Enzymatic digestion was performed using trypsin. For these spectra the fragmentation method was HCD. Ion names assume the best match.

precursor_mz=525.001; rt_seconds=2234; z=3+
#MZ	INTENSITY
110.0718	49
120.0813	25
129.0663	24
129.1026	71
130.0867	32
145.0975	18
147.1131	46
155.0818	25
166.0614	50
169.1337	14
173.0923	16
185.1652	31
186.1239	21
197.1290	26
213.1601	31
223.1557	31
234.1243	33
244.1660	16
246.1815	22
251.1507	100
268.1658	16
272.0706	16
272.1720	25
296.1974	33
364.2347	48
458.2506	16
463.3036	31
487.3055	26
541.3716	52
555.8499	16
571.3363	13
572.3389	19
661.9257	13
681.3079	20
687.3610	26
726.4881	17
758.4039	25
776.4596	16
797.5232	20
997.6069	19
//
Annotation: y1 +K 147.1131; y2 +V 246.1815; y5 +PVV 541.3716; y7 +GK 726.4881; y8 +A 797.5232; y10 +AE 997.6069; y11^2 +I 555.8499; y13^2 +LV 661.9257; y14^3 +H 487.3055; b2 +IH 251.1507; b3 +L 364.2347; b4 +V 463.3036; y1-H2O 129.1026; y1-NH3 130.0867; a2 223.1557; int AG 129.0663; int PV-CO 169.1337; int LV-CO 185.1652; int GK 186.1239; int PV 197.1290; int LV 213.1601; int PVV 296.1974; imm. H 110.0718
Shortlist:
1. IHLVIAEAGKPVVVK (near certain, 99%)
Formula: C74H129N19O18; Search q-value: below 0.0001; Observed mass: 1571.981 Da; Residues the ladder does not order: A6-E7, G9-K10, P11-V13